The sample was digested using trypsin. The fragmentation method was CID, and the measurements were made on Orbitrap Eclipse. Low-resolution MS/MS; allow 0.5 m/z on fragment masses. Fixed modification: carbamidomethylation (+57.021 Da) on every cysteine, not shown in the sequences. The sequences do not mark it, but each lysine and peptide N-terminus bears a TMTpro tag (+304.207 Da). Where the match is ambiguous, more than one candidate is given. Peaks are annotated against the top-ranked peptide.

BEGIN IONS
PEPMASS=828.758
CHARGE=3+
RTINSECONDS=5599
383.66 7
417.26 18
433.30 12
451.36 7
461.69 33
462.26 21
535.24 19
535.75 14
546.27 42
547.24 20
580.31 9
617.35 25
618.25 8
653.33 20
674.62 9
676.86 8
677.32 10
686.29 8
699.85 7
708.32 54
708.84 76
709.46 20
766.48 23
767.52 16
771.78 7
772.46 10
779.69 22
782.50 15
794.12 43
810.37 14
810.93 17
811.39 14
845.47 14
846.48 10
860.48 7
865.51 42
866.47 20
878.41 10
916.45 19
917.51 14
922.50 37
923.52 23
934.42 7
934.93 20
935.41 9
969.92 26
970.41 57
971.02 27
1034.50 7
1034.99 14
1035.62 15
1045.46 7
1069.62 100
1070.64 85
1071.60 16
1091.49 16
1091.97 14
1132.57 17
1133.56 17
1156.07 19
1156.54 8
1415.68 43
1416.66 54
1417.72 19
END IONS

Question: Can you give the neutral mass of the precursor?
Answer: Multiplying (m/z − 1.00728) by 3 gives a neutral mass of 2483.252 Da.

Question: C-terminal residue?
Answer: R = arginine.

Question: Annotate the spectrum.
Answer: 417.26 y3, 546.27 y4, 617.35 y5, 845.47 y7, 916.45 y8, 1045.46 y9, 1132.57 y10, 1415.68 y13, 708.32 y13²⁺, 810.37 y15²⁺, 653.33 b3, 766.48 b4, 383.66 b4²⁺, 865.51 b5, 922.50 b6, 1069.62 b7, 677.32 b10²⁺, 878.41 b14²⁺, 934.93 b15²⁺, 970.41 b16²⁺, 1034.99 b17²⁺, 1156.07 b19²⁺, 811.39 b13-H2O²⁺, 547.24 y4+i, 618.25 y5+i, 866.47 b5+i, 917.51 y8+i, 923.52 b6+i, 1070.64 b7+i

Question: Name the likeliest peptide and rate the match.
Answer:
* SNFIVGFPGESEADLAELER, probability 99%

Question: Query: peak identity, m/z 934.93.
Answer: That peak, m/z 934.93, is b15²⁺: the first 15 residues (SNFIVGFPGESEADL), charge 2+.

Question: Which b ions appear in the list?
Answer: b3, b4, b5, b6, b7, b10, b14, b15, b16, b17 and b19.

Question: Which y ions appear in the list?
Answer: y3, y4, y5, y7, y8, y9, y10, y13 and y15.